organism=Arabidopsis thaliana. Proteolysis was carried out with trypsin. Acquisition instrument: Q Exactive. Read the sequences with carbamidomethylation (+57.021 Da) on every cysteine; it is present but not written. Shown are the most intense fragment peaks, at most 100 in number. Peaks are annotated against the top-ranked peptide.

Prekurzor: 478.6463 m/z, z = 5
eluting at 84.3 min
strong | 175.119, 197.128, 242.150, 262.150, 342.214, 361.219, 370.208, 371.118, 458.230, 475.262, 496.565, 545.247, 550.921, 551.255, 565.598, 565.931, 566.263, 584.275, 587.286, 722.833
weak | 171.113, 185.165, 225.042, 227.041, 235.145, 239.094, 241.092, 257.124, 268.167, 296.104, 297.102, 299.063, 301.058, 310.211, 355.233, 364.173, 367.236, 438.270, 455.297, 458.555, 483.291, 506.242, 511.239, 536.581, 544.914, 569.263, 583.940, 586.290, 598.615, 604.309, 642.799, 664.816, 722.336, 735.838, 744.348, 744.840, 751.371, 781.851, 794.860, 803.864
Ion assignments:
171.11	LG internal
175.12	y1
242.15	b3
262.15	y2
342.21	a5
355.23	LGAL internal
361.22	y3
370.21	b5
455.30	a6
458.23	y4-NH3
475.26	y4
483.29	b6
511.24	y13(3+)
565.60	y14(3+)
565.93	y14(3+) M+1
566.26	y14(3+) M+2
586.29	y5-H2O
598.62	y15(3+)
604.31	y5
751.37	y6
Rank 1: GALGALLVYDVTKPTTFENVSR and a calcium ion in place of two protons (+37.947 Da), position not fixed by the fragments (strong, 90%)
Observed mass: 2388.195 Da